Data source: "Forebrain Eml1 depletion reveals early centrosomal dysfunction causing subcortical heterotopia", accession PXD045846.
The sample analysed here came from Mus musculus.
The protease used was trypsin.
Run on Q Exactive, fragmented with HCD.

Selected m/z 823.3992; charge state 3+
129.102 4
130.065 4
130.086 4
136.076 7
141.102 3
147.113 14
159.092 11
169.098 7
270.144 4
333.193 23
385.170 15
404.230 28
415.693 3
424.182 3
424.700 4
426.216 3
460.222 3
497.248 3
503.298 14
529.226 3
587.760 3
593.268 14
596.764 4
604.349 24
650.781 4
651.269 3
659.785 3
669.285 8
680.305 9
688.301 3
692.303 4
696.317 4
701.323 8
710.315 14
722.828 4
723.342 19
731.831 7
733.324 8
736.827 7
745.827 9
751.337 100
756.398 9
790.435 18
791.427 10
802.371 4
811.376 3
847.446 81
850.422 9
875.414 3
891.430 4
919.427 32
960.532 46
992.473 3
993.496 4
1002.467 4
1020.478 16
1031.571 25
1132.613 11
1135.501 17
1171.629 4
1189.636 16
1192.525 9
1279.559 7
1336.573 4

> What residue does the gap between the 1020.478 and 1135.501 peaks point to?
The interval measures 115.023 and matches aspartate (D), residue mass 115.027.

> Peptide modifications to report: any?
No, none to report.

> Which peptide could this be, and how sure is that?
TGRYDSAPATDGSGTALGWTVAWK
Assignment confidence: 0.99
Next best: nothing close

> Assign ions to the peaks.
147.113 is y1 | 333.193 is y2 | 404.230 is y3 | 503.298 is y4 | 604.349 is y5 | 847.446 is y7 | 960.532 is y8 | 1031.571 is y9 | 1132.613 is y10 | 1189.636 is y11 | 593.268 is b5 | 680.305 is b6 | 751.337 is b7 | 424.700 is b8++ | 919.427 is b9 | 460.222 is b9++ | 1020.478 is b10 | 1135.501 is b11 | 1192.525 is b12 | 596.764 is b12++ | 1279.559 is b13 | 1336.573 is b14 | 811.376 is b17++ | 129.102 is y1-H2O | 130.086 is y1-NH3 | 1171.629 is y11-H2O | 850.422 is y17-H2O++ | 733.324 is b7-H2O | 415.693 is b8-H2O++ | 1002.467 is b10-H2O | 587.760 is b12-H2O++ | 659.785 is b14-H2O++ | 710.315 is b15-H2O++ | 745.827 is b16-H2O++ | 802.371 is b17-H2O++ | 723.342 is a7 | 891.430 is a9 | 141.102 is int AP-CO | 169.098 is int AP | 270.144 is int PAT | 385.170 is int PATD | 529.226 is int PATDGS | 136.076 is imm Y | 159.092 is imm W

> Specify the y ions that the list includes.
y1, y2, y3, y4, y5, y7, y8, y9, y10 and y11.